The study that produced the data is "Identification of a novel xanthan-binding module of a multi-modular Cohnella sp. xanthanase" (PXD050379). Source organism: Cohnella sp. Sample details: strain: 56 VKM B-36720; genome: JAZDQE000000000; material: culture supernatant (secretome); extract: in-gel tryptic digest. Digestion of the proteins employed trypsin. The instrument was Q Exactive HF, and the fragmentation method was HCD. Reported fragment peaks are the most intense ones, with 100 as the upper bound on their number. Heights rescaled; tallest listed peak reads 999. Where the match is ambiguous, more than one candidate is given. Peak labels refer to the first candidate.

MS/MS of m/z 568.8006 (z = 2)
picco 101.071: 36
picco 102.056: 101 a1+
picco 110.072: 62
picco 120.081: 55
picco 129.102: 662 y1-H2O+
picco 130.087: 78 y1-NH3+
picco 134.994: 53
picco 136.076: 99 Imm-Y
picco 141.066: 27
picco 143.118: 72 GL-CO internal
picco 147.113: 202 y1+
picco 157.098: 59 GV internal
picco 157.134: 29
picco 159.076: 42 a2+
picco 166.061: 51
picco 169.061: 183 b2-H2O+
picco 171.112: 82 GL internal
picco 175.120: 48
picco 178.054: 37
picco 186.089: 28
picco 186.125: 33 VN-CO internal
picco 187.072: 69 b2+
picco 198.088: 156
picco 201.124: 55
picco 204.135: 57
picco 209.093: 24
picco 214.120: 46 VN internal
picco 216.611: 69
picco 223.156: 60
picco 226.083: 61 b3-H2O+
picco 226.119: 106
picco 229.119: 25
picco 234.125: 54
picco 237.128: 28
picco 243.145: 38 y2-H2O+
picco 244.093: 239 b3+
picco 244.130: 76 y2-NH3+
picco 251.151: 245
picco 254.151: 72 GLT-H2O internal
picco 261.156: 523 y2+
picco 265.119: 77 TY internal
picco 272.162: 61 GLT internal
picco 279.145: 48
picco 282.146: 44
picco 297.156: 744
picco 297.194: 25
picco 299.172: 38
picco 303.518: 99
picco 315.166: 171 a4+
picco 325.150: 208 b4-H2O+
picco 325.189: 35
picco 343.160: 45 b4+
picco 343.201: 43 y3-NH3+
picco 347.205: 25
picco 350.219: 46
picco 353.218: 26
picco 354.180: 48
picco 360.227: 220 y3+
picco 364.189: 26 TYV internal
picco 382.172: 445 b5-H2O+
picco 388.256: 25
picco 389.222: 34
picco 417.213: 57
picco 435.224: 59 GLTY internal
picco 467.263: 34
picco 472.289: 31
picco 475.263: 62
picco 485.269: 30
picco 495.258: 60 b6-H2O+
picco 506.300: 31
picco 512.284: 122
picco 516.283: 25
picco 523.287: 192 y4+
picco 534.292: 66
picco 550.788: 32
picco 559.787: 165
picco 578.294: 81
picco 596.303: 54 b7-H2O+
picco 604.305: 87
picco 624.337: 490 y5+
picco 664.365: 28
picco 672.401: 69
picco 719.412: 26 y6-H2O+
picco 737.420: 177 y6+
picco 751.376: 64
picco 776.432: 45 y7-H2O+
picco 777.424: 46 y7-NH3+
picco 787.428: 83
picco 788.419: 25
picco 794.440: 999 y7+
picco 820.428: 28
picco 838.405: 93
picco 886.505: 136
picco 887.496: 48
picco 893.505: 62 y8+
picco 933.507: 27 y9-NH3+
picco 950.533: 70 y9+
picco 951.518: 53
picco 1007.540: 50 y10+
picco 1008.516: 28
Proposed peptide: EGGVGLTYVNK
Probability correct: 99%
Next best: nothing close
Calculated monoisotopic mass: 1135.5873 Da; Mass error: -0.6 ppm; Intensity explained: 61%; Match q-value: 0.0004; From protein: BMP family protein (KB449_30255, A0ABT6TQX9); Position in protein: 311-321